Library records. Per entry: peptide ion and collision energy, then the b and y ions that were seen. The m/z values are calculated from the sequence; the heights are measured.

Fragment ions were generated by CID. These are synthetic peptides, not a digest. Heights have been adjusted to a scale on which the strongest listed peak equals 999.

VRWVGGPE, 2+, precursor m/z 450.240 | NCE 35
245.113 779 y2
256.177 150 b2
302.135 360 y3
328.187 10 b6^2
359.156 649 y4
376.714 250 b7^2
400.706 10 y7^2
442.256 90 b3
458.225 40 y5
541.325 999 b4
598.346 460 b5
644.304 200 y6
655.367 699 b6
800.405 20 y7

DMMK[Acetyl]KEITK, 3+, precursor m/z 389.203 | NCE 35
147.113 30 y1
247.075 90 b2
248.160 30 y2
309.695 40 y5^2
338.661 10 b5^2
361.245 60 y3
378.115 40 b3
394.747 40 y6^2
403.183 10 b6^2
460.268 999 y7^2
490.287 30 y4
525.788 50 y8^2
548.221 10 b4

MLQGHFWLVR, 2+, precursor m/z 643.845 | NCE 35
245.132 64 b2
274.187 75 y2
284.139 75 b5^2
357.673 32 b6^2
373.190 75 b3
387.271 183 y3
429.243 204 y6^2
430.212 54 b4
450.713 21 b7^2
457.753 107 y7^2
507.255 32 b8^2
521.783 548 y8^2
556.789 601 b9^2
567.271 279 b5
573.351 430 y4
578.325 301 y9^2
714.339 236 b6
720.419 666 y5
857.478 430 y6
900.419 150 b7
914.500 999 y7
1013.503 118 b8
1042.558 494 y8
1112.571 226 b9
1155.642 32 y9

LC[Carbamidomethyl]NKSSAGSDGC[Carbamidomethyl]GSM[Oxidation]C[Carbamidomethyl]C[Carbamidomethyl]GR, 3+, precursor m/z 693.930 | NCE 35
232.140 83 y2
274.122 83 b2
350.122 67 y5^2
381.184 33 b7^2
388.165 50 b3
392.171 216 y3
393.638 33 y6^2
422.149 183 y7^2
502.164 166 y8^2
510.724 183 b10^2
516.260 50 b4
530.675 266 y9^2
539.235 83 b11^2
552.202 733 y4
588.188 150 y10^2
603.292 50 b5
619.250 333 b12^2
631.704 33 y11^2
647.761 117 b13^2
660.215 200 y12^2
699.237 83 y5
761.361 200 b7
764.795 67 b15^2
782.766 133 y15^2
786.269 200 y6
818.383 17 b8
843.291 999 y7
844.810 333 b16^2
846.813 200 y16^2
903.835 616 y17^2
905.415 233 b9
924.826 83 b17^2
953.336 166 b18^2
983.850 233 y18^2
1003.321 166 y8
1020.441 283 b10
1060.343 166 y9
1077.463 200 b11
1175.370 133 y10
1237.494 117 b12
1381.547 33 b14
1528.583 17 b15

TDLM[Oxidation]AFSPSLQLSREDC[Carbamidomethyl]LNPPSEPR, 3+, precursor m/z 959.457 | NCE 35
330.166 20 b3
341.680 10 y6^2
477.201 40 b4
548.238 70 b5
585.299 30 y5
682.352 350 y6
695.307 100 b6
735.344 20 y12^2
778.860 30 y13^2
782.339 80 b7
796.395 90 y7
835.402 40 y14^2
846.917 20 b15^2
879.392 10 b8
899.431 80 y15^2
904.430 40 b16^2
909.479 20 y8
984.445 10 b17^2
999.489 20 y17^2
1040.988 30 b18^2
1048.016 719 y18^2
1069.510 50 y9
1079.508 10 b10
1091.531 999 y19^2
1098.009 230 b19^2
1146.535 10 b20^2
1165.066 699 y20^2
1184.536 10 y10
1195.062 10 b21^2
1200.584 579 y21^2
1207.566 20 b11
1274.102 230 y22^2
1303.099 20 b23^2
1320.650 10 b12
1330.644 20 y23^2
1407.682 10 b13

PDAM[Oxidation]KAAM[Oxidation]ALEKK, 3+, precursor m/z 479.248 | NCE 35
147.113 94 y1
213.087 187 b2
275.208 437 y2
284.124 62 b3
315.649 31 b6^2
351.168 31 b7^2
368.207 62 y6^2
403.726 62 y7^2
404.250 62 y3
424.686 94 b8^2
431.159 156 b4
439.244 94 y8^2
460.204 62 b9^2
503.292 156 y9^2
516.746 125 b10^2
517.334 156 y4
559.254 125 b5
576.809 62 y10^2
581.268 999 b11^2
588.372 156 y5
612.328 937 y11^2
630.292 31 b6
645.315 375 b12^2
669.841 999 y12^2
701.329 62 b7
735.407 62 y6
806.444 31 y7
877.481 62 y8
1032.485 62 b10
1161.528 62 b11

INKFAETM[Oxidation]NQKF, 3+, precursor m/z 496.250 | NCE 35
166.086 140 y1
228.134 80 b2
294.181 60 y2
342.163 60 y5^2
352.192 20 b6^2
356.229 30 b3
392.687 180 y6^2
402.716 40 b7^2
422.240 140 y3
457.208 70 y7^2
476.234 130 b8^2
503.298 20 b4
533.255 20 b9^2
536.283 170 y4
566.261 80 y9^2
574.335 80 b5
597.285 80 b10^2
630.308 310 y10^2
661.332 559 b11^2
683.318 90 y5
687.330 999 y11^2
703.377 100 b6
784.366 70 y6
804.425 30 b7
913.408 20 y7
1193.562 10 b10

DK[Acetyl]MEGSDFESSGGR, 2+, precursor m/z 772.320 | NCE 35
232.140 20 y2
286.140 400 b2
289.162 90 y3
376.194 160 y4
417.180 430 b3
427.686 10 y8^2
463.226 410 y5
471.202 10 y9^2
541.211 40 b9^2
546.223 310 b4
564.234 10 y11^2
584.727 40 b10^2
592.269 230 y6
603.244 90 b5
629.754 100 y12^2
690.276 140 b6
714.807 110 y13^2
739.337 300 y7
805.303 90 b7
854.364 320 y8
941.396 240 y9
952.372 120 b8
998.417 999 y10
1081.414 270 b9
1127.460 899 y11
1168.446 100 b10
1255.478 50 b11
1258.500 829 y12
1312.500 40 b12
1369.521 30 b13

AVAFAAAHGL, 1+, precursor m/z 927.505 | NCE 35
326.182 170 y3
389.218 10 b4
397.219 70 y4
460.255 30 b5
468.257 90 y5
531.293 130 b6
539.294 80 y6
602.330 220 b7
686.362 140 y7
739.389 999 b8
757.399 150 y8
796.410 729 b9
856.468 10 y9

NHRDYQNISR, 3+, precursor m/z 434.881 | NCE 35
252.109 166 b2
262.151 666 y2
343.654 166 b5^2
375.235 333 y3
390.704 666 y6^2
407.683 500 b6^2
408.210 833 b3
464.705 500 b7^2
489.278 999 y4
521.247 500 b8^2
523.237 166 b4
526.268 833 y8^2
594.797 333 y9^2